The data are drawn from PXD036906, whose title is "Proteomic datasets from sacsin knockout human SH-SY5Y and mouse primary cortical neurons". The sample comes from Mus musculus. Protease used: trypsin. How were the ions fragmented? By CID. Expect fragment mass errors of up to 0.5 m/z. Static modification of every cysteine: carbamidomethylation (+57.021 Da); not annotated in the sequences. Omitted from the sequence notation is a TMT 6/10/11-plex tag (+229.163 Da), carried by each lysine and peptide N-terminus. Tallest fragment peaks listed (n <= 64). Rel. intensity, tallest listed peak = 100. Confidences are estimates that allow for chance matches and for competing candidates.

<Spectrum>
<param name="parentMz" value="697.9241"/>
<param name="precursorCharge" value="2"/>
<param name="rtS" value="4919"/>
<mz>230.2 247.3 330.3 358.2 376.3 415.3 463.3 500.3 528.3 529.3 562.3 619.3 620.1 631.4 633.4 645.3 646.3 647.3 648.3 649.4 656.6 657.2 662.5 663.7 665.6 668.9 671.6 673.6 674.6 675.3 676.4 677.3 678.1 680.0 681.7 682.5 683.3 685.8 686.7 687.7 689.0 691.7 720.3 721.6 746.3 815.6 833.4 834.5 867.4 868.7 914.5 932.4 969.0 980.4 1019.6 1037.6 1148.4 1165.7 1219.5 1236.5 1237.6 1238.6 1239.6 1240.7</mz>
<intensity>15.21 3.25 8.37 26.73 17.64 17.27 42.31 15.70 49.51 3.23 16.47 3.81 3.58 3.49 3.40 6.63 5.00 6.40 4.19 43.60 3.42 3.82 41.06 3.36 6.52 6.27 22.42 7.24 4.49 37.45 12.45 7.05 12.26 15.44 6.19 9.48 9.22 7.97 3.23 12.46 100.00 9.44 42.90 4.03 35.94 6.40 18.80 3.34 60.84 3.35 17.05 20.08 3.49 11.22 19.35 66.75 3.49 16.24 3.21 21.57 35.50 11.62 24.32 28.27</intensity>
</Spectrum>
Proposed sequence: QGLFASVSK
Certainty: 99%
Close rivals: none
Chemical formula: C58[13C]8H109N13[15N]2O17; Theoretical neutral mass: 1393.8335 Da; Mass error: +0.1 ppm; Share of listed intensity explained: 63%; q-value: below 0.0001; Protein match: CAP-Gly domain-containing linker protein 3 (Clip3, B9EHT4); Location: 351-359; Taxon: Mus musculus; Neutral mass: 1393.834 Da; Order not shown by the fragments: none
Assignments:
689.0 parent-H2O 2+
1037.6 y8
867.4 y6
528.3 b3
649.4 y4
720.3 y5
463.3 y2
675.3 b4
746.3 b5
358.2 b1
932.4 b7
1019.6 b8
833.4 b6
376.3 y1
415.3 b2
914.5 b7-H2O
562.3 y3
500.3 a3
676.4 b4 isotope
330.3 a1
647.3 a4
657.2 b4-H2O
631.4 y4-H2O
834.5 b6 isotope
529.3 b3 isotope